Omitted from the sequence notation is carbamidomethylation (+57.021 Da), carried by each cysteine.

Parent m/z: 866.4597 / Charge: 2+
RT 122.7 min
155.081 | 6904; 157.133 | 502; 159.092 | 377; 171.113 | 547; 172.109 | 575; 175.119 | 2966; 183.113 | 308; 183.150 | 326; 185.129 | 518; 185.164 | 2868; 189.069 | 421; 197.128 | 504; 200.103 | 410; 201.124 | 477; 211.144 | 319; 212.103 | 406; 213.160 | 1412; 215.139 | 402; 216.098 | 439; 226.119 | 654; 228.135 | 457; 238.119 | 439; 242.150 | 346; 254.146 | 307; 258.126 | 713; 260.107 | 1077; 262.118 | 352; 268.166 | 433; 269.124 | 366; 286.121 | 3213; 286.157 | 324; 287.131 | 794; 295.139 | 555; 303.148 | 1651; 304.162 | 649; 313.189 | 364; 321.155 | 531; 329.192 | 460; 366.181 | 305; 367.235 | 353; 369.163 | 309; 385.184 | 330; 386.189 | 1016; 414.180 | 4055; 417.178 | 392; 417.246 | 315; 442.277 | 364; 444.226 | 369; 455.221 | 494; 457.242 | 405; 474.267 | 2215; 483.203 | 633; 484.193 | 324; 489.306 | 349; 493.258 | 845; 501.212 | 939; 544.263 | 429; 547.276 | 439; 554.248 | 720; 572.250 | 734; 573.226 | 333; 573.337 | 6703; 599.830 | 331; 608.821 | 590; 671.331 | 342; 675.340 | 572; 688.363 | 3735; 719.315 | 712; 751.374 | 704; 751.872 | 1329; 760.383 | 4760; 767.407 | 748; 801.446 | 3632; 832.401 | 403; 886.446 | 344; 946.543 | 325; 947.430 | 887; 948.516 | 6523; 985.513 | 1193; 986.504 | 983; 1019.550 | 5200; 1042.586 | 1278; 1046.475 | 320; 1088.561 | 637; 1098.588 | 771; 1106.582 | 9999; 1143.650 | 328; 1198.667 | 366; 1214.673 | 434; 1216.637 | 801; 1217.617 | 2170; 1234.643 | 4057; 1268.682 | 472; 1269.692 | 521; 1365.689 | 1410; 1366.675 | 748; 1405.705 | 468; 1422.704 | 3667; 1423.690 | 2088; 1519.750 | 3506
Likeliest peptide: VLPGMQSAFIDVGLER (99%)
Modified residues: none | Chemical formula: C77H126N20O23S | Calculated monoisotopic mass: 1730.9025 Da | Cleavages seen: 14 of 15 | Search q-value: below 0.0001 | Neutral mass: 1730.905 Da
Assigned peaks:
1106.582,y10
155.081,internal PG
573.337,y5
948.516,y8
1019.550,y9
760.383,y14++
1234.643,y11
414.180,internal PGMQ
688.363,y6
1422.704,y13
801.446,y7
1519.750,y14
286.121,internal PGM
175.119,y1
185.164,a2
474.267,y4
1217.617,y11-NH3
213.160,b2
1365.689,y12
751.872,y14-NH3++
260.107,internal MQ
501.212,internal PGMQS
1216.637,y11-H2O
572.250,internal PGMQSA
751.374,y14-H2O++
304.162,y2
608.821,y11-H2O++
171.113,internal GL
216.098,internal QS
268.166,internal LPG
189.069,internal GM
457.242,y4-NH3
367.235,b4
671.331,y6-NH3
183.150,internal LP-CO
211.144,internal LP
417.246,y3
Looks chimeric with: KFVGDQPNVIVAIATPSAQAVVAATK/3 at m/z 865.82, with y5 489.306, b8 886.446, b9 985.513, y11 1042.586, b10 1098.588, y13 1214.673

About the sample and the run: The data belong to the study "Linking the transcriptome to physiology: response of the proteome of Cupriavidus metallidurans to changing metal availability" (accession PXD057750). The sample was obtained from Cupriavidus metallidurans CH34. The sample: medium: Tris-buffered mineral salt medium with sodium gluconate. The protease used was trypsin. Fragmentation: HCD; instrument: Orbitrap Exploris 480.